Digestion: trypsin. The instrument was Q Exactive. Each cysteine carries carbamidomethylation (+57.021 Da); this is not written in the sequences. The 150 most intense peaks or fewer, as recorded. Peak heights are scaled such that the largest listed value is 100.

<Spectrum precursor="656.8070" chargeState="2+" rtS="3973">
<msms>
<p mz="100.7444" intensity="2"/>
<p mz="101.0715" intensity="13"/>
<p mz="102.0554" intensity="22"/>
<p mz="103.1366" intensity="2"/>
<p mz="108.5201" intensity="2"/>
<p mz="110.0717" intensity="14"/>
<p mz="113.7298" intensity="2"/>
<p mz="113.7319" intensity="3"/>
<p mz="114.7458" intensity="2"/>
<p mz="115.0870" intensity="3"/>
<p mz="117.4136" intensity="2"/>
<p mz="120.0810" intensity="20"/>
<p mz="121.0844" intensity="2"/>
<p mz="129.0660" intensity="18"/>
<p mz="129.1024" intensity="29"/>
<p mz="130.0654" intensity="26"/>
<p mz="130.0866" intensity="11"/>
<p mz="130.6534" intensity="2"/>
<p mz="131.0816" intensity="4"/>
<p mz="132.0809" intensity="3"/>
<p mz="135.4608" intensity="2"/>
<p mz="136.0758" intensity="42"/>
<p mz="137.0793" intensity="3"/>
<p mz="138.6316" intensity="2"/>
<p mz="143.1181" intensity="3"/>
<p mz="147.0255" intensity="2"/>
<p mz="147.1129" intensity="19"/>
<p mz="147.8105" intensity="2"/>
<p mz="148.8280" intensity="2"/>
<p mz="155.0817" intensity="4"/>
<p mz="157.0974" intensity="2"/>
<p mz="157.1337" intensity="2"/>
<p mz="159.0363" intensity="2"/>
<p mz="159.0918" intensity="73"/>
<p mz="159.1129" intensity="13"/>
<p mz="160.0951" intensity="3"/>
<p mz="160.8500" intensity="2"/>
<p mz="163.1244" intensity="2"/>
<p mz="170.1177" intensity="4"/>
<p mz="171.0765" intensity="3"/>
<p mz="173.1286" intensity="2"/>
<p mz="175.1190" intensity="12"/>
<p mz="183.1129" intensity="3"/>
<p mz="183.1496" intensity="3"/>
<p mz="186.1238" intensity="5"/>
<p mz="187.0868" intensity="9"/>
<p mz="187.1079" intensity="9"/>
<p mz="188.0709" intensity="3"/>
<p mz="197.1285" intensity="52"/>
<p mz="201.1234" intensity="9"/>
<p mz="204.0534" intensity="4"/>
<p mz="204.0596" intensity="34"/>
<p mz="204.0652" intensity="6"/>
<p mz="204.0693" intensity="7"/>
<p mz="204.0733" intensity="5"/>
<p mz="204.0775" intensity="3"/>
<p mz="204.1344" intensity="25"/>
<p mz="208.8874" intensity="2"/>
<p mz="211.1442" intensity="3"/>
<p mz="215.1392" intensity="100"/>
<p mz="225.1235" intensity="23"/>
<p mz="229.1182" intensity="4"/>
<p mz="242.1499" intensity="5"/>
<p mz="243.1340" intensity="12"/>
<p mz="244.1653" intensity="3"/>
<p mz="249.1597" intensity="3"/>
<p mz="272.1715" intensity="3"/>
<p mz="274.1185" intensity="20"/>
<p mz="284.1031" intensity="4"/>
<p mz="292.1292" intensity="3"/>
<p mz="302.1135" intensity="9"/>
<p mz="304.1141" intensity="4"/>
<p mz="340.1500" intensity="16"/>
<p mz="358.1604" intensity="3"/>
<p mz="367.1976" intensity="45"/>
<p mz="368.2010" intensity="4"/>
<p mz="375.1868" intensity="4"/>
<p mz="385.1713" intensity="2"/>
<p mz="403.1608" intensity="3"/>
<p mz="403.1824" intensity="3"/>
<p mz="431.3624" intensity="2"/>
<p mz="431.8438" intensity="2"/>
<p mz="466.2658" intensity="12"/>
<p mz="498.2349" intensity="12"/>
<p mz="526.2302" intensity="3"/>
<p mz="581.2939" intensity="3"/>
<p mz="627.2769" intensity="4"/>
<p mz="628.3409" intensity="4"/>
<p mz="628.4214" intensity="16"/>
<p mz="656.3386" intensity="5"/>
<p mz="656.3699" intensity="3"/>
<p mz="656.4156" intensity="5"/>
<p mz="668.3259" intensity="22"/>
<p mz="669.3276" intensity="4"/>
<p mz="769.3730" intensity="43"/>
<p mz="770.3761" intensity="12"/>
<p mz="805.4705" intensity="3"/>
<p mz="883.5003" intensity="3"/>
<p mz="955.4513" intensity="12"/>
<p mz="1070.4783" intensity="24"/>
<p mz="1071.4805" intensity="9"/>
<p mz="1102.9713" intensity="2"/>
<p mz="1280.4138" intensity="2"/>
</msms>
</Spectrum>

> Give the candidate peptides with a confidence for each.
EIDWTSDVYGK
Estimated probability: 0.99
Runners-up: none in contention

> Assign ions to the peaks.
215.1392 -> a(2), 159.0918 -> W immonium, 367.1976 -> y(3), 769.3730 -> y(7), 136.0758 -> Y immonium, 129.1024 -> y(1)-H2O, 204.1344 -> y(2), 1070.4783 -> y(9), 225.1235 -> b(2)-H2O, 668.3259 -> y(6), 102.0554 -> a(1), 274.1185 -> internal-DW-CO, 147.1129 -> y(1), 340.1500 -> b(3)-H2O, 243.1340 -> b(2), 466.2658 -> y(4), 955.4513 -> y(8), 770.3761 -> y(7)+i, 130.0866 -> y(1)-NH3, 302.1135 -> internal-DW, 187.1079 -> y(2)-NH3, 201.1234 -> internal-ID-CO, 1071.4805 -> y(9)+i, 186.1238 -> y(2)-H2O, 304.1141 -> internal-TSD, 368.2010 -> y(3)+i, 627.2769 -> b(5)-H2O, 669.3276 -> y(6)+i, 229.1182 -> internal-ID, 403.1608 -> internal-DWT, 358.1604 -> b(3), 403.1824 -> internal-TSDV, 526.2302 -> b(4)-H2O, 581.2939 -> y(5), 160.0951 -> W immonium+i, 137.0793 -> Y immonium+i

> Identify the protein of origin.
Peridinin-chlorophyll a-binding protein, chloroplastic (AK812_SmicGene43177, A0A1Q9C1P1, Symbiodinium microadriaticum), residues 105 to 115; the same sequence is also encoded elsewhere (other genes: 2).